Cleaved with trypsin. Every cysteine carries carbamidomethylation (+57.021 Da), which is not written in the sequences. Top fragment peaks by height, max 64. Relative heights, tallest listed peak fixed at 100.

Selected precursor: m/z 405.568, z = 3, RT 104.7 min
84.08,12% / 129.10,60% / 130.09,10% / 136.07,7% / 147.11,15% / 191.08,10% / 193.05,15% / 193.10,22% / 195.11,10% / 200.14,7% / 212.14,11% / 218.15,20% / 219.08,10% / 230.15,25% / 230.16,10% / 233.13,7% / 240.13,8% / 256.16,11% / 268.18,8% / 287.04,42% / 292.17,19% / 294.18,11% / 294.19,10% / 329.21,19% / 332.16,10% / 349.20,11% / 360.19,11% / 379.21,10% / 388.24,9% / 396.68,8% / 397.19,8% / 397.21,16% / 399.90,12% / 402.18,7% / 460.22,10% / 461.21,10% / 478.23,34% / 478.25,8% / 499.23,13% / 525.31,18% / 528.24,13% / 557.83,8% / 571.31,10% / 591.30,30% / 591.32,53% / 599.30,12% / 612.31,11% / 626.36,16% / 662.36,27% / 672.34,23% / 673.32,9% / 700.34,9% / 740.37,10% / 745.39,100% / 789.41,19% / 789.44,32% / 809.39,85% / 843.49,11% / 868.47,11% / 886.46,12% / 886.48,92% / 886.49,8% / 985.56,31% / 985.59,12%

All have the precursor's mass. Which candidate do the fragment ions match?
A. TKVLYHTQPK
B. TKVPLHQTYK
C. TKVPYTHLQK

Option C: TKVPYTHLQK.

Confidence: 99%
Marked peaks: 84.08 (imm. K-NH3); 129.10 (y1-H2O); 130.09 (y1-NH3); 136.07 (imm. Y); 147.11 (y1); 212.14 (b2-H2O); 230.15 (b2); 329.21 (b3); 360.19 (internal VPY); 379.21 (internal HLQ); 525.31 (y4); 612.31 (internal PYTHL); 626.36 (y5); 740.37 (internal PYTHLQ); 789.44 (y6); 868.47 (y7-H2O); 886.48 (y7); 985.56 (y8)